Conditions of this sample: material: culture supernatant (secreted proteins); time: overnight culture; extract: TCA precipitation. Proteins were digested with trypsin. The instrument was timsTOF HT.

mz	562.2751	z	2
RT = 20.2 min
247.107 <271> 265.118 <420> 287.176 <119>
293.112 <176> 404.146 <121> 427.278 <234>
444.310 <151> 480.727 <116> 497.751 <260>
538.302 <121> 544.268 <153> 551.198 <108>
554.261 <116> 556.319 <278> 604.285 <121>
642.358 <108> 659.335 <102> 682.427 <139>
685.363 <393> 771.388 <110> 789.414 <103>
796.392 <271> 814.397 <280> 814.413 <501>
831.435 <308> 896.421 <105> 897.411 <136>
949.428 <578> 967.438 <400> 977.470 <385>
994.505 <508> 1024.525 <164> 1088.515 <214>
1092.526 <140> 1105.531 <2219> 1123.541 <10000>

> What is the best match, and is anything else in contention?
EYEEELRR
Estimated probability: 0.99
Alternatives: none found

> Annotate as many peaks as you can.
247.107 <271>[unassigned] 265.118 <420>[a2] 287.176 <119>[y4++]
293.112 <176>[b2] 404.146 <121>[b3-H2O] 427.278 <234>[y3-NH3]
444.310 <151>[y3] 480.727 <116>[unassigned] 497.751 <260>[y7++]
538.302 <121>[unassigned] 544.268 <153>[unassigned] 551.198 <108>[b4]
554.261 <116>[unassigned] 556.319 <278>[y4-NH3] 604.285 <121>[unassigned]
642.358 <108>[unassigned] 659.335 <102>[unassigned] 682.427 <139>[unassigned]
685.363 <393>[y5-NH3] 771.388 <110>[unassigned] 789.414 <103>[unassigned]
796.392 <271>[unassigned] 814.397 <280>[unassigned] 814.413 <501>[y6-NH3]
831.435 <308>[y6] 896.421 <105>[unassigned] 897.411 <136>[unassigned]
949.428 <578>[b7] 967.438 <400>[unassigned] 977.470 <385>[y7-NH3]
994.505 <508>[y7] 1024.525 <164>[unassigned] 1088.515 <214>[unassigned]
1092.526 <140>[unassigned] 1105.531 <2219>[unassigned] 1123.541 <10000>[precursor]

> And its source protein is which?
Endoribonuclease YbeY (ybeY, A0A3M7TCN4), residues 93 to 100.